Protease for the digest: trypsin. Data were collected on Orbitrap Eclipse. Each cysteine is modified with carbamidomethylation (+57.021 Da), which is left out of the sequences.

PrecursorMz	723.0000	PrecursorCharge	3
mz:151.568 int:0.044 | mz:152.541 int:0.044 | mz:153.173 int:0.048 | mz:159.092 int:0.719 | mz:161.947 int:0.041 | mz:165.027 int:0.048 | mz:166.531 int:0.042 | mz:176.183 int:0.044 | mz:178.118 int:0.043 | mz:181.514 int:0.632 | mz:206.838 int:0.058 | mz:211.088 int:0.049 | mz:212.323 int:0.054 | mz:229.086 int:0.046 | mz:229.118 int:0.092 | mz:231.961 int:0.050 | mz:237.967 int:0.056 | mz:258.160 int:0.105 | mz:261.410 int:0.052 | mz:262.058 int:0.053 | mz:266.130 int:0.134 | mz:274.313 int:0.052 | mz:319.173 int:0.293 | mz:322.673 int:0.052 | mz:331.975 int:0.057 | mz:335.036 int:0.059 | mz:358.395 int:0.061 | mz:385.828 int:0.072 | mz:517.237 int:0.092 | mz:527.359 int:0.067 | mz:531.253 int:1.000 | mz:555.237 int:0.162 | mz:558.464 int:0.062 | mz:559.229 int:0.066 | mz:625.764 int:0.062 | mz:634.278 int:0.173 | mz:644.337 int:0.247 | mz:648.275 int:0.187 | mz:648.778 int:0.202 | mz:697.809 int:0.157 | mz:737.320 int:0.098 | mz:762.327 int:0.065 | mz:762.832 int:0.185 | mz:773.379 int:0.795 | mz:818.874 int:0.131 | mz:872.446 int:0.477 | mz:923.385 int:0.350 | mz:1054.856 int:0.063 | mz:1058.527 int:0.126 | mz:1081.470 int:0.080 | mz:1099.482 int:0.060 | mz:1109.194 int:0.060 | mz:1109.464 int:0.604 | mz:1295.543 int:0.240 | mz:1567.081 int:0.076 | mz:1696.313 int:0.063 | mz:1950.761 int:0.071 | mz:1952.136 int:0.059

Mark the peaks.
y3+ = 319.173, y5+ = 531.253, y5++ = 266.130, y6+ = 644.337, y6++ = 322.673, y7+ = 773.379, y8+ = 872.446, y9+ = 1058.527, b5+ = 517.237, b7+ = 737.320, b9+ = 923.385, b10+ = 1109.464, b10++ = 555.237, b11+ = 1295.543, b11++ = 648.275, b12++ = 697.809, b13++ = 762.327, b14++ = 818.874, a10+ = 1081.470, internal VE = 229.118, internal GEWW = 559.229, W immonium = 159.092, b11++ M+1 = 648.778

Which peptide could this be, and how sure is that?
SSRGEGYGEWWVELPDGSR [99%]

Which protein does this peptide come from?
RING-type domain-containing protein (CHLRE_09g399439v5, A0A2K3DEW1), residues 231 to 249.

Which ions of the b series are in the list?
b5, b7, b9, b10, b11, b12, b13 and b14.

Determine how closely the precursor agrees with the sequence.
Against the calculated m/z of 722.9995, the error is +0.7 ppm.

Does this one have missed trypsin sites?
The count is 1, after R3.